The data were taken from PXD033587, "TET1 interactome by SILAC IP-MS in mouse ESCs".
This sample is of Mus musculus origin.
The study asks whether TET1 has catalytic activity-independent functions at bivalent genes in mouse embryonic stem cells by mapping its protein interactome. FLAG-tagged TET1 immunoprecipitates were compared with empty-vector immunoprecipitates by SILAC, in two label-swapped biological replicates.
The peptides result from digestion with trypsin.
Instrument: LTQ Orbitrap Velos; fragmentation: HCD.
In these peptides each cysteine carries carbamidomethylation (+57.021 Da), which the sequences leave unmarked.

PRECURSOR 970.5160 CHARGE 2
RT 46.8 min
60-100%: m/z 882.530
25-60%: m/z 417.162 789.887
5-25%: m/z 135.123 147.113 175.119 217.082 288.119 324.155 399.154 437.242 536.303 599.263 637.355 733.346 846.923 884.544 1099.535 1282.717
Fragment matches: 147.113: y1 +K; 882.530: y8; 1282.717: y12; 217.082: b2 +SE; 288.119: b3 +A; 417.162: b4 +E; 399.154: b4-H2O; 324.155: int(PPE); 437.242: int(LPPE); 637.355: int(PPEIVT)
Best candidate: SEAELQEASLPPEIVTVK
ID confidence: 0.90
Other possibilities: n/a
Modified residues: none
Mass error: +1.3 ppm
Intensity explained: 65%
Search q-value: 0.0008
From protein: Telomere-associated protein RIF1 (Rif1, Q6PR54)
Species: Mus musculus
Observed mass: 1939.017 Da